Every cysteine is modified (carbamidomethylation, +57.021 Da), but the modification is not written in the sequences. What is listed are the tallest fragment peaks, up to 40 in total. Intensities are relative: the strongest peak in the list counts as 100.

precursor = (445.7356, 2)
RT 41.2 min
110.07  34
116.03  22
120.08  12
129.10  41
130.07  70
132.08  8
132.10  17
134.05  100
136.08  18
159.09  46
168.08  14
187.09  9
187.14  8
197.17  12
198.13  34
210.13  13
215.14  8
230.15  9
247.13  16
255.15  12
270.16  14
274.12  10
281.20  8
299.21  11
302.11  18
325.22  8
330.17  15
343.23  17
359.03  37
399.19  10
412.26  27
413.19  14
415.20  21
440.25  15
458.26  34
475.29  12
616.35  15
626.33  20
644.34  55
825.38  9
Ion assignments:
m/z 116.03: y1-H2O+
m/z 134.05: y1+
m/z 159.09: W immonium
m/z 187.14: internal TL-CO
m/z 215.14: internal TL
m/z 230.15: b2+
m/z 247.13: y2+
m/z 274.12: internal DW-CO
m/z 302.11: internal DW
m/z 325.22: b3-H2O+
m/z 330.17: internal TLD
m/z 343.23: b3+
m/z 415.20: y3-H2O+
m/z 440.25: b4-H2O+
m/z 458.26: b4+
m/z 616.35: a5+
m/z 626.33: b5-H2O+
m/z 644.34: b5+
Ranked matches:
* KTLDWLD 99%
Error: +2.4 ppm
Explained intensity: 50%
Bonds covered: 5 of 6
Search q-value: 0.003
Measured neutral mass: 889.457 Da
Order taken from the database: K1-T2

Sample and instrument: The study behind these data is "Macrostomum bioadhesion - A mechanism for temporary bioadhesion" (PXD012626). The specimen is from Macrostomum lignano. Protease: Lys-N. Instrument: Q Exactive; fragmentation: HCD.